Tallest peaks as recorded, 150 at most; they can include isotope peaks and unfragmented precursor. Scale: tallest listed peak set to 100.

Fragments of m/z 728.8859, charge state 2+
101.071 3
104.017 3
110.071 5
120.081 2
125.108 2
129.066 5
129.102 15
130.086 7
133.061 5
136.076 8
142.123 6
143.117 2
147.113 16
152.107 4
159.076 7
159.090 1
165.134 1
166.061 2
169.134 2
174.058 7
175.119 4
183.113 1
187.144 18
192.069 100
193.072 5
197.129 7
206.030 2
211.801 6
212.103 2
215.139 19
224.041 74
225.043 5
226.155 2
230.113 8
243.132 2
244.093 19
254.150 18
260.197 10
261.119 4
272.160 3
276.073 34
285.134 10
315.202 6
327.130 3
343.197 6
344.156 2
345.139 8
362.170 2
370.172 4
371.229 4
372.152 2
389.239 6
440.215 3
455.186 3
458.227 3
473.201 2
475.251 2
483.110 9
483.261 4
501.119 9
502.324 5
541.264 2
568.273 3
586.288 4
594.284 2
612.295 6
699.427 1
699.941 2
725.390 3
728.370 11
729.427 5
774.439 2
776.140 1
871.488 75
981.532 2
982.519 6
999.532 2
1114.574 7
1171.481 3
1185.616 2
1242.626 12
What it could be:
1. LTGADQPGSQIEIK | 0.99
Formula: C62H105N17O23
Intensity explained: 45%
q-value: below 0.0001
Protein: Acetoin utilization protein AcuB (acuB, P39066)
Precursor neutral mass: 1455.757 Da
Ion assignments: 147.113: y(1)+, 260.197: y(2)+, 389.239: y(3)+, 502.324: y(4)+, 774.439: y(7)+, 871.488: y(8)+, 999.532: y(9)+, 1114.574: y(10)+, 1185.616: y(11)+, 1242.626: y(12)+, 215.139: b(2)+, 272.160: b(3)+, 343.197: b(4)+, 458.227: b(5)+, 586.288: b(6)+, 129.102: y(1)-H2O+, 130.086: y(1)-NH3+, 371.229: y(3)-H2O+, 981.532: y(9)-H2O+, 982.519: y(9)-NH3+, 197.129: b(2)-H2O+, 254.150: b(3)-H2O+, 440.215: b(5)-H2O+, 568.273: b(6)-H2O+, 187.144: a(2)+, 315.202: a(4)+, 212.103: TGA-H2O internal, 230.113: TGA internal, 244.093: GAD internal, 345.139: TGAD internal, 370.172: QPGS internal, 372.152: GADQ internal, 612.295: PGSQIE internal, 101.071: Q immonium

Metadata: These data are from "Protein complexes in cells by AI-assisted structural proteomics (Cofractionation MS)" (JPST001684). Sample origin: Bacillus subtilis subsp. subtilis str. 168. Sample conditions: strain: 168. Proteins were subjected to digestion with trypsin. Acquisition instrument: Q Exactive.